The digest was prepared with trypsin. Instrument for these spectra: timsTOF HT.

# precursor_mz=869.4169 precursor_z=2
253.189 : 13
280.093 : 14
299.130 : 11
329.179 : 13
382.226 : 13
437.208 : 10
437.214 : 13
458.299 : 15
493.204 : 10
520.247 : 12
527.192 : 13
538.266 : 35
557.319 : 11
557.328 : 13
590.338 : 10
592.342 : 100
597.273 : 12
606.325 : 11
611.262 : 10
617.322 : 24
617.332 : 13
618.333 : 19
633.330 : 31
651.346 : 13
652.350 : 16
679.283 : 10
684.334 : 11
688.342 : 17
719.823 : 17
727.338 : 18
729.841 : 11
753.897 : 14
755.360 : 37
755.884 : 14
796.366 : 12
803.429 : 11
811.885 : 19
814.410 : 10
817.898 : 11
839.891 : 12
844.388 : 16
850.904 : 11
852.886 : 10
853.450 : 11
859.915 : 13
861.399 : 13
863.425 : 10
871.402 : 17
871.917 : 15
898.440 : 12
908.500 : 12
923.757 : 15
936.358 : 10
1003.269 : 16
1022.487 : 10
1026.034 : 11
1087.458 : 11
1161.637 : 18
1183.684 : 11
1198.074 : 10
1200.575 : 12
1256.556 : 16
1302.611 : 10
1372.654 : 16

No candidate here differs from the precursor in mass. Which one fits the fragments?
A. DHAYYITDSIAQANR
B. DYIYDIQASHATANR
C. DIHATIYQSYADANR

It is C, DIHATIYQSYADANR. The matched b and y ions number 1 for A, 1 for B and 9 for C.

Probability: 0.99
Assigned peaks: {"y7": 796.37, "y10": 1200.58, "y12": 1372.65, "y13 2+": 755.36, "y14 2+": 811.89, "b4": 437.21, "b5": 538.27, "b6": 651.35, "b7": 814.41, "b5-H2O": 520.25, "b6-H2O": 633.33}